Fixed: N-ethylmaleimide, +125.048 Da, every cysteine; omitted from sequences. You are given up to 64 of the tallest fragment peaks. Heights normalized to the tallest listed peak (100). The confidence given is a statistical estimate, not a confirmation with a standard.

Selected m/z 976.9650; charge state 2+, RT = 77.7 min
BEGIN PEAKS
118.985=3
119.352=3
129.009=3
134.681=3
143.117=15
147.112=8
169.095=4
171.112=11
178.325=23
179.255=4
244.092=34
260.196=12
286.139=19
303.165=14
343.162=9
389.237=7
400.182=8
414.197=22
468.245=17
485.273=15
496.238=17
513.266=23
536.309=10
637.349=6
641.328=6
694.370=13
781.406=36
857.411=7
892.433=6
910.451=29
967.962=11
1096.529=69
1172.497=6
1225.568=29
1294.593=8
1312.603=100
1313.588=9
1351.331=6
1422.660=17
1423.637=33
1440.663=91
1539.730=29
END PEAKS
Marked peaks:
147.112  y1 +K
260.196  y2 +I
389.237  y3 +E
536.309  y4 +F
637.349  y5 +T
694.370  y6 +G
781.406  y7 +S
910.451  y8 +E
1096.529  y9 +W
1225.568  y10 +E
1312.603  y11 +S
1440.663  y12 +Q
1539.730  y13 +V
171.112  b2 +GL
286.139  b3 +D
414.197  b4 +Q
513.266  b5 +V
641.328  b6 +Q
892.433  y8-H2O
1294.593  y11-H2O
1422.660  y12-H2O
1423.637  y12-NH3
496.238  b5-NH3
143.117  a2
485.273  a5
967.962  prec-H2O^2
244.092  int DQ
343.162  int DQV
Candidates, best first: {"GLDQVQSEWESGTFEIK": "very strong"}
Modifications: none
Chemical formula: C86H129N21O31
Share of listed intensity explained: 86%
Residues whose order the peaks leave open: G1-L2

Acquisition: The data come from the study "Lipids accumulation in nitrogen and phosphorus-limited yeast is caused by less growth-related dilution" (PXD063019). Species listed for the study: Yarrowia lipolytica and Rhodotorula toruloides. Conditions of this sample: strain: IFO0880; material: cells; method: label-free data-dependent acquisition, Orbitrap Fusion Lumos. The peptides come from proteins digested with trypsin. Ions fragmented via HCD.